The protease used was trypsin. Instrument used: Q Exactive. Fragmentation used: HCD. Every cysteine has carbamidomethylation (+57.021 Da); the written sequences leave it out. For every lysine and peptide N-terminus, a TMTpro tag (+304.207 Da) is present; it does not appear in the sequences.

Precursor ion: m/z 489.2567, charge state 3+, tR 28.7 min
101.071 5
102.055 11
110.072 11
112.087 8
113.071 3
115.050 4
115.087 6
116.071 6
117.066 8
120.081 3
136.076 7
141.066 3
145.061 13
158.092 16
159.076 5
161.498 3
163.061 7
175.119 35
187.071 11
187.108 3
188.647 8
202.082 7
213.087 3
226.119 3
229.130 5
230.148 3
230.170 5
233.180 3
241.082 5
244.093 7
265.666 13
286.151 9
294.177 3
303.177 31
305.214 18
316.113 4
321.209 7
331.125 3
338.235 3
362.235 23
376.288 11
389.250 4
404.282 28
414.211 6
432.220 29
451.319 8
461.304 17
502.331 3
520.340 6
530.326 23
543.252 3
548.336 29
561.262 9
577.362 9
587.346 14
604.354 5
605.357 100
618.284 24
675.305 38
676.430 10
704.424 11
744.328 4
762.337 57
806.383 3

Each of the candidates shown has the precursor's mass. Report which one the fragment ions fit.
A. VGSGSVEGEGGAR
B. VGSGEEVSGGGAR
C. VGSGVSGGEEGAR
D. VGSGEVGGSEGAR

The answer is C, VGSGVSGGEEGAR. Matching the b and y ions to the spectrum gives 7 for A, 6 for B, 12 for C and 7 for D.

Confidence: secure, 99%
What each peak is: 175.119 y1 | 303.177 y3 | 432.220 y4 | 561.262 y5 | 618.284 y6 | 675.305 y7 | 762.337 y8 | 404.282 b1 | 461.304 b2 | 548.336 b3 | 605.357 b4 | 704.424 b5 | 158.092 y1-NH3 | 229.130 y2-NH3 | 286.151 y3-NH3 | 414.211 y4-H2O | 543.252 y5-H2O | 744.328 y8-H2O | 530.326 b3-H2O | 587.346 b4-H2O | 376.288 a1 | 520.340 a3 | 577.362 a4 | 676.430 a5 | 115.050 internal GG | 117.066 internal GS-CO | 145.061 internal GS | 159.076 internal GE-CO | 187.071 internal GE | 187.108 internal VS | 202.082 internal GSG | 244.093 internal GGE | 316.113 internal GEE | 331.125 internal SGGE | 102.055 imm E | 112.087 imm R-NH3 | 305.214 cleaved tag